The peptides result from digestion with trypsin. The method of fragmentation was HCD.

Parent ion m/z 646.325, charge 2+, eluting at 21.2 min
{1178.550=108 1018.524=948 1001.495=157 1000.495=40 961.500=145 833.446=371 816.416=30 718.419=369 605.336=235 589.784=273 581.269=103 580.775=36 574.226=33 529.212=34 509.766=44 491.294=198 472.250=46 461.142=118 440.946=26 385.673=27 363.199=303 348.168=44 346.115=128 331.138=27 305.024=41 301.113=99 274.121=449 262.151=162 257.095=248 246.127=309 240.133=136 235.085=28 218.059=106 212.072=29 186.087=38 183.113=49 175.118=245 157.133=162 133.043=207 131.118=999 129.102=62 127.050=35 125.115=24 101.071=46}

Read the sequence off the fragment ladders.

The precursor has m/z 646.325 and charge 2+, which gives a neutral mass of 1290.635 Da.

For the y series, read from the C-terminus and start from water plus a proton (19.018):
y1 175.118: +156.100 = R
y2 262.151: +87.033 = S
y3 363.199: +101.048 = T
y4 491.294: +128.095 = K
y5 605.336: +114.042 = N
y6 718.419: +113.083 = L/I
y7 833.446: +115.027 = D
y8 961.500: +128.054 = Q
y9 1018.524: +57.024 = G
y10 1178.550: +160.026 = C(+57.02)
Delta mass, final y ion to intact peptide (MH+): 113.09 = L/I

Beginning at a proton (1.007), read the b ions from the N-terminus:
b2 274.121: +273.114 = a gap consistent with C(+57.02) + L/I, or S + W
b? 574.226: +300.105 = a gap consistent with H + Y, or N + W

The sequence assigned to this spectrum is LC(cam)GQDLNKTSR, and its computed mass is 1290.635 Da. The mass differences alone cannot distinguish L from I.

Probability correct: 99%
Marked peaks: {"y9": 1018.524, "b2": 274.121, "y7": 833.446, "y6": 718.419, "a2": 246.127, "y3": 363.199, "y10 2+": 589.784, "y1": 175.118, "y5": 605.336, "immonium C(cam)": 133.043, "y4": 491.294, "y2": 262.151, "y9-NH3": 1001.495, "y8": 961.500, "int. C(cam)GQ": 346.115, "int. C(cam)GQD": 461.142, "y10": 1178.550, "int. C(cam)G": 218.059, "y10-NH3 2+": 581.269, "int. GQD": 301.113, "immonium Q": 101.071, "y8-H2O 2+": 472.250, "y9 2+": 509.766, "int. GQ": 186.087, "y10-H2O 2+": 580.775, "b5": 574.226, "y7-NH3": 816.416}